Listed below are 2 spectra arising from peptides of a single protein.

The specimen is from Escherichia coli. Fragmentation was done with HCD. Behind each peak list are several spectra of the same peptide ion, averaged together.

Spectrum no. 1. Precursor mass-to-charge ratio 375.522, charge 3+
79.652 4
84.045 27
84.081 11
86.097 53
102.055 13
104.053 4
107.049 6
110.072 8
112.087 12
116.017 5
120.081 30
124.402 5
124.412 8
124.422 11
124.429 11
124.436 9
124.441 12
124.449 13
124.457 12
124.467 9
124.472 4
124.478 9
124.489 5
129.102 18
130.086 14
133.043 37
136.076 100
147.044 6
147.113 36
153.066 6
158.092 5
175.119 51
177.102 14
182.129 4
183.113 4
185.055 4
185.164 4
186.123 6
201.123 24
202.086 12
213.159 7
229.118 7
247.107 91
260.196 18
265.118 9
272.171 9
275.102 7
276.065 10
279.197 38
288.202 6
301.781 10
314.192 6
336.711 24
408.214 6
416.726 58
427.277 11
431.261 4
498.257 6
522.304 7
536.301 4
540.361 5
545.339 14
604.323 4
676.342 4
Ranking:
- EYC(cam)DLLRR (99%)
Fragment annotation: {"imm E-H2O": 84.045, "imm L/I": 86.097, "a1": 102.055, "imm R-NH3": 112.087, "imm C(cam)": 133.043, "imm Y": 136.076, "y1-NH3": 158.092, "y1": 175.119, "a2": 265.118, "b2-H2O": 275.102, "y4 2+": 279.197, "y2-NH3": 314.192, "y5 2+": 336.711, "y6-NH3 2+": 408.214, "y6 2+": 416.726, "y3-NH3": 427.277, "y7 2+": 498.257, "y4-NH3": 540.361}

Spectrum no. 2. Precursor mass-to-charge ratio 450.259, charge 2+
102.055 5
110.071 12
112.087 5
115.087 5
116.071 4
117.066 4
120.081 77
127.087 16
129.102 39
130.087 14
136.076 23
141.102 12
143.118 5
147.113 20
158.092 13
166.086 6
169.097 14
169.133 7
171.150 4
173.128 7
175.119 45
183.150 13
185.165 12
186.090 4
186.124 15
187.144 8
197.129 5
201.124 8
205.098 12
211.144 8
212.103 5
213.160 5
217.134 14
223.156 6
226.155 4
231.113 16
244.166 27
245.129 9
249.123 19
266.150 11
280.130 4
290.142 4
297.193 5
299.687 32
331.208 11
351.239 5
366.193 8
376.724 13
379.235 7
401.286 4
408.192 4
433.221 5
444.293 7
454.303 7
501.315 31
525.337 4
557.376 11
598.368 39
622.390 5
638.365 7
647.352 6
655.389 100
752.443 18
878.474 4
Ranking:
- FPGPGLGVR (99%)
Fragment annotation: {"imm R-NH3": 112.087, "imm F": 120.081, "y1-NH3": 158.092, "y1": 175.119, "internal GPG": 212.103, "a2": 217.134, "b2": 245.129, "y6 2+": 299.687, "y3": 331.208, "y8 2+": 376.724, "y4": 444.293, "y5": 501.315, "y6": 598.368, "y7-NH3": 638.365, "y7": 655.389, "y8": 752.443}

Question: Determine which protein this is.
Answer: GMP synthase [glutamine-hydrolyzing] (guaA, P04079).

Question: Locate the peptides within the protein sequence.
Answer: FPGPGLGVR (403-411), EYCDLLRR (419-426).

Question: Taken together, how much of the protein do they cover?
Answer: 17 of 525 residues; coverage 3%.